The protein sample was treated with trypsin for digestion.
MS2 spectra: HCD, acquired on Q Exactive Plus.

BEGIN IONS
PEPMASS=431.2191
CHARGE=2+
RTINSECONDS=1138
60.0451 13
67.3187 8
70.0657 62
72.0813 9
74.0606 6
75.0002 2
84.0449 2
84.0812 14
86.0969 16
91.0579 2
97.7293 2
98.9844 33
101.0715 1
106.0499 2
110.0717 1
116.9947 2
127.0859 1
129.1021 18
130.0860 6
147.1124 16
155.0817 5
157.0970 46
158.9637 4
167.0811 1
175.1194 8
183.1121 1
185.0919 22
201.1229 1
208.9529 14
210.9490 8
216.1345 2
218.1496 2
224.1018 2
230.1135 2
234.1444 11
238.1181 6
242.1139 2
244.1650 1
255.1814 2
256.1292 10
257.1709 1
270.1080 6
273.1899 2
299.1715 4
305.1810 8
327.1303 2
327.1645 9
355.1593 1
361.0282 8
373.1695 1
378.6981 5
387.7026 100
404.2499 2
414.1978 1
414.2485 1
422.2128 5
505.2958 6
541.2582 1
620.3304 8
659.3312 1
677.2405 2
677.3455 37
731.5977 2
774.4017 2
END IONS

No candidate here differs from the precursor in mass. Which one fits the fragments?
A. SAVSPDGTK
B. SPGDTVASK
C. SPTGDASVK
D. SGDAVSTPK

B. In terms of matched b and y ions, the counts are 4 for A, 11 for B, 6 for C and 4 for D.

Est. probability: 99%
Assignments: a1 60.0451, immonium P 70.0657, immonium V 72.0813, immonium T 74.0606, immonium K-NH3 84.0812, internal PG-CO 127.0859, y1-H2O 129.1021, y1-NH3 130.0860, y1 147.1124, internal PG 155.0817, a2 157.0970, b2-H2O 167.0811, internal TV-H2O 183.1121, b2 185.0919, internal TV 201.1229, y2-H2O 216.1345, b3-H2O 224.1018, y2 234.1444, b3 242.1139, internal PGD 270.1080, y3 305.1810, internal GDTV 373.1695, y8-H2O(2+) 378.6981, y8(2+) 387.7026, y4 404.2499, precursor-H2O(2+) 422.2128, y5 505.2958, internal PGDTVA 541.2582, y6 620.3304, y7-H2O 659.3312, y7 677.3455, y8 774.4017